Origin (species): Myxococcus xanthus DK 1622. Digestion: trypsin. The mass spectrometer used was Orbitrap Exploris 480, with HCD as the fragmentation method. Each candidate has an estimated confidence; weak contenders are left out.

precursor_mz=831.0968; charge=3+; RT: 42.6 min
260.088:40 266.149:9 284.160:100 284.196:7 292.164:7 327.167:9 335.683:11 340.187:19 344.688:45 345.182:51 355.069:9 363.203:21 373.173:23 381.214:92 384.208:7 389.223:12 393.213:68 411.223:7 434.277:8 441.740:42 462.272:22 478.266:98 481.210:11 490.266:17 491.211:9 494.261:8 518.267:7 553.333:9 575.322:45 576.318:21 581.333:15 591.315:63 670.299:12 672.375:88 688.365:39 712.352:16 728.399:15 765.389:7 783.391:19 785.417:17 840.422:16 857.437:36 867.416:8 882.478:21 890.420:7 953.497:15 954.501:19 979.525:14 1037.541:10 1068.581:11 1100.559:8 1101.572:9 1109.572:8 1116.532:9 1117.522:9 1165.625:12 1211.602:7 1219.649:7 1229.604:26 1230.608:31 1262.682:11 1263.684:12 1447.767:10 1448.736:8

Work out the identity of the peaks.
260.088 b3
266.149 y3-H2O
284.160 y3
340.187 internal IPE
363.203 y4-H2O
373.173 b4
381.214 y4
389.223 internal AGLF
411.223 internal PELA
462.272 internal PPPAV
478.266 y5
494.261 internal PPAVE
575.322 y6
581.333 internal PELAGL
591.315 internal PPPAVE
672.375 y7
712.352 b7
765.389 b8-H2O
783.391 b8
840.422 b9
882.478 y9-H2O
953.497 b10
1068.581 y11
1100.559 b11
1165.625 y12
1211.602 b12-H2O
1229.604 b12
1230.608 b12 13C
1262.682 y13
1263.684 y13 13C

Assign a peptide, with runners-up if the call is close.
{"GSDIPELAGLFEPPPAVEPPPPPPA": "99%"}

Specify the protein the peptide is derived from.
MJ0042 family finger-like domain protein (MXAN_5723, Q1D0G2), residues 158 to 182.

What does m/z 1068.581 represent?
m/z 1068.581 is labelled y11, which refers to the last 11 residues (PAVEPPPPPPA), charge 1+.

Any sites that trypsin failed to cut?
There are none.